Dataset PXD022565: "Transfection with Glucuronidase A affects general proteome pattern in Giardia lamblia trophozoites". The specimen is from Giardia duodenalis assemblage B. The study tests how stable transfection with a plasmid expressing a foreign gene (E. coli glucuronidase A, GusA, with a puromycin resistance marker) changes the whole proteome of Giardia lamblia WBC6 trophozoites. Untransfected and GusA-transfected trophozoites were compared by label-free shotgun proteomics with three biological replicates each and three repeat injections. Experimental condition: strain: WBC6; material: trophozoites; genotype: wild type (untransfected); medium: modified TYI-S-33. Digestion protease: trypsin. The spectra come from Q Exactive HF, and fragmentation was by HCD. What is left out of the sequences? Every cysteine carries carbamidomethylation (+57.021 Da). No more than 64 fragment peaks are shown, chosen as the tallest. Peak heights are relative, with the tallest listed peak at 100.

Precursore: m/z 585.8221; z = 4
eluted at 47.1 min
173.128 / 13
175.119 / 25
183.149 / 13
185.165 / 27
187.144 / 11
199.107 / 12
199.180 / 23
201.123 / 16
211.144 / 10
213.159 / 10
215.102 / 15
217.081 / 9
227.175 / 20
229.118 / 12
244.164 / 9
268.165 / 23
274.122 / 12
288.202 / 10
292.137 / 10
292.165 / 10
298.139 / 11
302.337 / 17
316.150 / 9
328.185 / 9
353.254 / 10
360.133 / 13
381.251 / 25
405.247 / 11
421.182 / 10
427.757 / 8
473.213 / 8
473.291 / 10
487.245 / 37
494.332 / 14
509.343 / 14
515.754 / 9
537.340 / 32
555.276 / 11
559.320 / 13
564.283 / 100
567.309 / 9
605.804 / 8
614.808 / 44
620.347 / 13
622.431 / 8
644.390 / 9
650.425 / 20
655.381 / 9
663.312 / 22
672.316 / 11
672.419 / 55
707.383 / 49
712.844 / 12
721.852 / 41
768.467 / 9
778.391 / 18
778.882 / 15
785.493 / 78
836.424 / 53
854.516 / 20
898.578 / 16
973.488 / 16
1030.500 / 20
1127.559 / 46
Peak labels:
175.12,y_1 +R
288.20,y_2 +L
473.29,y_4 +AN
620.35,y_5 +F
707.38,y_6 +S
836.42,y_7 +E
973.49,y_8 +H
487.25,y_8^2+
1030.50,y_9 +G
515.75,y_9^2+
1127.56,y_10 +P
564.28,y_10^2+
614.81,y_11^2+ +T
672.32,y_12^2+ +D
721.85,y_13^2+ +V
778.39,y_14^2+ +I
292.17,b_2 +YK
405.25,b_3 +I
559.32,b_5 +PG
672.42,b_6 +L
785.49,b_7 +L
898.58,b_8 +I
555.28,y_10-H2O^2+
605.80,y_11-H2O^2+
663.31,y_12-H2O^2+
712.84,y_13-H2O^2+
655.38,b_6-NH3
768.47,b_7-NH3
183.15,int IP-CO
185.17,int IV-CO
199.11,int TP
199.18,int LL-CO
211.14,int IP
213.16,int IV
215.10,int VD
217.08,int DT
227.18,int LL
268.17,int IPG
298.14,int VDT-H2O
316.15,int VDT
328.19,int IVD
381.25,int IPGL
421.18,int PGHE
494.33,int PGLLI
Peptide candidates:
1) YKIPGLLIVDTPGHESFANLR (0.99)
Molecular formula: C108H170N28O30
Theoretical neutral mass: 2339.2638 Da
Matched intensity: 79%
Backbone bonds with an ion: 17 of 20
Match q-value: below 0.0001
Protein: Translation initiation factor IF-2 (QR46_1956, A0A132NWH1)
Location: 369-389
Organism: Giardia duodenalis
Order taken from the database: Y1-K2, P4-G5, A18-N19